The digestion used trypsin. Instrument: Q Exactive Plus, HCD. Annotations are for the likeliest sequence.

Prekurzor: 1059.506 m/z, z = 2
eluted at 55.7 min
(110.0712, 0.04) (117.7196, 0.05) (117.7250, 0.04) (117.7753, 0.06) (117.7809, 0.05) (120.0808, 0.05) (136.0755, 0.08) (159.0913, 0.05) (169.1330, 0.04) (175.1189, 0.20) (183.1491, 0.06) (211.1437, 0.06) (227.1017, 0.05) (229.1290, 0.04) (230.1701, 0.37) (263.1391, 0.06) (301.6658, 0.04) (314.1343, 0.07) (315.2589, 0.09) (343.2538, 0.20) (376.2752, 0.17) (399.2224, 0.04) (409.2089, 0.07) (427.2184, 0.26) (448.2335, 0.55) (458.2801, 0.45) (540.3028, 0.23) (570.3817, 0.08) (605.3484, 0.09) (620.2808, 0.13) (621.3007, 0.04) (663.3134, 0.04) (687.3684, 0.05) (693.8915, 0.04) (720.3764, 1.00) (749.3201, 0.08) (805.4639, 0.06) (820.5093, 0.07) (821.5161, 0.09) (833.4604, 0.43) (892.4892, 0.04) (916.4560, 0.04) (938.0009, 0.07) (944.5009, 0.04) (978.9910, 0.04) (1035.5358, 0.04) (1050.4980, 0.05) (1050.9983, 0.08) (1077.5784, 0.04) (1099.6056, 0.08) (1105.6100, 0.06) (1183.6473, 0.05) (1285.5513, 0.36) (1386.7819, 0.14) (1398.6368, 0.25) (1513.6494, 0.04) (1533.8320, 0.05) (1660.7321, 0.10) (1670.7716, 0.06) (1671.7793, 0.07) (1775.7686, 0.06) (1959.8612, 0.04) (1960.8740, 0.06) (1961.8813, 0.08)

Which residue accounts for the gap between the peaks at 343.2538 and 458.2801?
The interval measures 115.0263 and matches aspartate (D), residue mass 115.0269.

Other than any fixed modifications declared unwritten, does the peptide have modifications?
Yes, the peptide bears a TMT 6/10/11-plex tag on the N-terminus.

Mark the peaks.
175.1189: y1 +R, 448.2335: y4 +AMA, 620.2808: y6 +GD, 749.3201: y7 +E, 1285.5513: y11, 1398.6368: y12 +I, 1513.6494: y13 +D, 1660.7321: y14 +F, 1775.7686: y15 +D, 343.2538: b1 +[TMT6plex]-L, 458.2801: b2 +D, 605.3484: b3 +F, 720.3764: b4 +D, 833.4604: b5 +I, 1077.5784: b7 +PF, 1670.7716: b12, 229.1290: y2-NH3, 315.2589: a1, 805.4639: a5, 1050.4980: p-H2O++, 1050.9983: p-NH3++, 183.1491: int(IP-CO), 211.1437: int(IP), 120.0808: F immonium, 136.0755: Y immonium, 230.1701: cleaved tag, 1671.7793: b12 13C

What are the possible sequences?
[TMT6plex]-LDFDIPFYEEGDAMAR
Probability: 0.99

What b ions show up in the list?
b1, b2, b3, b4, b5, b7 and b12.

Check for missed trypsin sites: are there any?
No missed sites.

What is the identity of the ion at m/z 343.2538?
The ion b1 gives the peak at m/z 343.2538; it corresponds to the first residue (L), charge 1+.